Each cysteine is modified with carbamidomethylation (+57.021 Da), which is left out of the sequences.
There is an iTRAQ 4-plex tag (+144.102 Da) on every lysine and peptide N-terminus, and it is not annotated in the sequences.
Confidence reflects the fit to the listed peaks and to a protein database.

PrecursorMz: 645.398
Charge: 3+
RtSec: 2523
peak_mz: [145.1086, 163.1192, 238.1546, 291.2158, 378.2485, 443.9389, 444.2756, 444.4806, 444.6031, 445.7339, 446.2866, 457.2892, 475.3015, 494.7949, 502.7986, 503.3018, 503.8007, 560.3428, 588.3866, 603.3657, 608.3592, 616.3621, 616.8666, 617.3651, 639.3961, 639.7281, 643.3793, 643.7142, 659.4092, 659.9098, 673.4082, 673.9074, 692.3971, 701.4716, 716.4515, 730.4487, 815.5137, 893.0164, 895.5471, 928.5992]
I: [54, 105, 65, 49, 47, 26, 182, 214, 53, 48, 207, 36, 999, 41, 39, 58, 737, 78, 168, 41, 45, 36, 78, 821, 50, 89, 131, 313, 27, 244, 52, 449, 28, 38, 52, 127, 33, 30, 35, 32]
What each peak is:
- cleaved tag, 145.1086
- y(3)(2+), 238.1546
- y(1), 291.2158
- y(2), 378.2485
- b(4)(2+), 446.2866
- y(3)-H2O, 457.2892
- y(3), 475.3015
- b(5)-H2O(2+), 494.7949
- b(5)(2+), 503.8007
- b(6)(2+), 560.3428
- y(4), 588.3866
- b(7)-H2O(2+), 608.3592
- b(7)(2+), 617.3651
- precursor-H2O(3+), 639.3961
- precursor-NH3(3+), 639.7281
- b(8)(2+), 673.9074
- y(5), 701.4716
- b(9)(2+), 730.4487
- y(6), 815.5137
- y(7), 928.5992
Peptide: SKKDDINLLPSK
Match confidence: near certain, 99%
Formula: C75[13C]12H152N20[15N]4O24 | Bond coverage: 8 of 11 | Observed mass: 1933.172 Da | Order not shown by the fragments: S1-D4

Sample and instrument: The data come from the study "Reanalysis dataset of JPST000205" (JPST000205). Sample origin: Homo sapiens. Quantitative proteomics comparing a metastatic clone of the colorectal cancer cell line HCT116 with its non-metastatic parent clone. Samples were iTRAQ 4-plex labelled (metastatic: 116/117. The sample: strain: HCT116; material: cells; health: colorectal cancer; itraq mix: metastatic clone (116, 117) vs non-metastatic parent clone (114, 115). Proteins were proteolysed with trypsin. The data come from LTQ Orbitrap Velos.